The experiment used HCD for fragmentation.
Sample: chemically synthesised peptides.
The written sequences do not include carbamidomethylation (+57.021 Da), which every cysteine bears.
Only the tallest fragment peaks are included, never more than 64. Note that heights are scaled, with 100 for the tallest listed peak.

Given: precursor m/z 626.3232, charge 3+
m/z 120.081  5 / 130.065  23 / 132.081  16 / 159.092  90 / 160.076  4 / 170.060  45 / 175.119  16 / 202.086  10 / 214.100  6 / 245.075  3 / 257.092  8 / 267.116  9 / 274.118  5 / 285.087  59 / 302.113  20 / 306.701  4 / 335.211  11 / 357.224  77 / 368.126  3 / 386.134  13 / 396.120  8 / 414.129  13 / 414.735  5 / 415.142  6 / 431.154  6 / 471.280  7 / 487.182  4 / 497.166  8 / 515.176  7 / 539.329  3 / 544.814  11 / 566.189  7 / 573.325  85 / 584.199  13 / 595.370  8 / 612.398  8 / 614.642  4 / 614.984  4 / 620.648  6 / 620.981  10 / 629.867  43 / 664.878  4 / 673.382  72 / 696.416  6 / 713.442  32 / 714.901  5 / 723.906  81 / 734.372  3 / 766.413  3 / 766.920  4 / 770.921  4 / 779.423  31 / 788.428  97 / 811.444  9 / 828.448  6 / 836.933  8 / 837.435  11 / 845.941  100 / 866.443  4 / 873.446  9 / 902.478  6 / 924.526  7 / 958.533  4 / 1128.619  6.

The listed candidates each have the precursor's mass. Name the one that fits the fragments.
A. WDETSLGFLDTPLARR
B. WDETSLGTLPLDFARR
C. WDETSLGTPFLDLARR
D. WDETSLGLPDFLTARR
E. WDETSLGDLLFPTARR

A.

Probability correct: 0.99
Explained peaks: 175.119 y1 | 612.398 y5 | 306.701 y5++ | 713.442 y6 | 357.224 y6++ | 414.735 y7++ | 471.280 y8++ | 544.814 y9++ | 573.325 y10++ | 629.867 y11++ | 673.382 y12++ | 723.906 y13++ | 788.428 y14++ | 845.941 y15++ | 302.113 b2 | 431.154 b3 | 595.370 y5-NH3 | 696.416 y6-NH3 | 811.444 y7-NH3 | 924.526 y8-NH3 | 1128.619 y10-NH3 | 714.901 y13-H2O++ | 779.423 y14-H2O++ | 836.933 y15-H2O++ | 837.435 y15-NH3++ | 274.118 a2 | 620.648 prec-NH3+++ | 245.075 int DE | 120.081 immonium F | 159.092 immonium W | 620.981 prec-NH3+++ iso1